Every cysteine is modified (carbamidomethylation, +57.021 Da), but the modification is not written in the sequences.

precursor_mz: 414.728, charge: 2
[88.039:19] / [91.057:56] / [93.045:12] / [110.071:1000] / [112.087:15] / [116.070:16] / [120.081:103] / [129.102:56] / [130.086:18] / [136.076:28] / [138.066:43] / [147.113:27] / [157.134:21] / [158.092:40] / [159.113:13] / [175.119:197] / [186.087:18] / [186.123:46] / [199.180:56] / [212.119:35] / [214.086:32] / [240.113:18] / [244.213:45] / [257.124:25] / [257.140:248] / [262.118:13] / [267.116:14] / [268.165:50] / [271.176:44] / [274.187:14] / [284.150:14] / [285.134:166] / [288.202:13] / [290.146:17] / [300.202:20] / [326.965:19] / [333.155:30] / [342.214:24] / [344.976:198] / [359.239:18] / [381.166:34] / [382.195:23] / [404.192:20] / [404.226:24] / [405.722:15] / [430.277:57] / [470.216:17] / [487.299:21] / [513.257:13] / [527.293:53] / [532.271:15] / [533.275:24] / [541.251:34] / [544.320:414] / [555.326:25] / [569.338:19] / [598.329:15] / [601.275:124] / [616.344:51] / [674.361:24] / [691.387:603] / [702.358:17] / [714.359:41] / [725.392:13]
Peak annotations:
- y1, 175.119
- y2, 288.202
- y3, 359.239
- y4, 430.277
- y5, 544.320
- y6, 691.387
- b2, 285.134
- b4, 470.216
- b5, 541.251
- y1-NH3, 158.092
- y2-NH3, 271.176
- y3-NH3, 342.214
- y5-NH3, 527.293
- y6-NH3, 674.361
- b3-H2O, 381.166
- a2, 257.140
- a5, 513.257
- precursor-H2O++, 405.722
- int. NA, 186.087
- int. NAA, 257.124
- int. FN, 262.118
- int. FNA, 333.155
- int. FNAA, 404.192
- Imm-H, 110.071
- Imm-R-NH3, 112.087
- Imm-F, 120.081
Best match: HFNAALR [very strong]
Formula: C37H57N13O9
Backbone bonds with an ion: 6 of 6
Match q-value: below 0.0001
Taxon: Entamoeba histolytica
Order taken from the database: none

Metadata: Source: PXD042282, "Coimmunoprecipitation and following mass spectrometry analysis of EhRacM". Organism(s): Entamoeba histolytica HM-1:IMSS. Recorded for this sample: strain: HM-1:IMSS; material: trophozoites; genotype: empty vector (pEhEx-HA mock); treatment: DSP crosslinking; medium: BIS medium; extract: anti-HA co-immunoprecipitation eluate. Cleaved with trypsin. Data were collected on Orbitrap Fusion Lumos.